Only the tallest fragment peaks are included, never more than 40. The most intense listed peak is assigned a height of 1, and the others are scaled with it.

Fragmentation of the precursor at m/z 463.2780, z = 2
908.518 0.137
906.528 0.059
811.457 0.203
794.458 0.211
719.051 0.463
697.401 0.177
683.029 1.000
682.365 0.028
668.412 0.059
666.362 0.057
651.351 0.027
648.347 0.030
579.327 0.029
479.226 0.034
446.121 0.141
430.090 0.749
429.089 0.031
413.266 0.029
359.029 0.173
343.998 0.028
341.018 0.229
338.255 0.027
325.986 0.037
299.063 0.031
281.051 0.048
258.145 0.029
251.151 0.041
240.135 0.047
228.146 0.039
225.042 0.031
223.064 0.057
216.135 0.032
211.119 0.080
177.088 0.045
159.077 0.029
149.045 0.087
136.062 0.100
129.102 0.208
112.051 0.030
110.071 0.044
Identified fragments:
110.071  imm. H
240.135  b2-H2O
258.145  b2
579.327  b5
648.347  b6-H2O
666.362  b6
668.412  y6
794.458  b7
Top candidate: KEHLASKI [highly likely, 90%]
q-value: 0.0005 | Protein's organism: Homo sapiens | Neutral mass: 924.541 Da | Order not fixed by the main ion series: K1-E2, H3-A5

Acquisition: Sample: Homo sapiens. Recorded for this sample: material: primary tumor tissue (large intestine); clinical group: mucinous adenocarcinoma; extract: HLA class I peptides (W6/32 immunoprecipitation). Enzyme: none (no digestion step). Run on Orbitrap Ascend.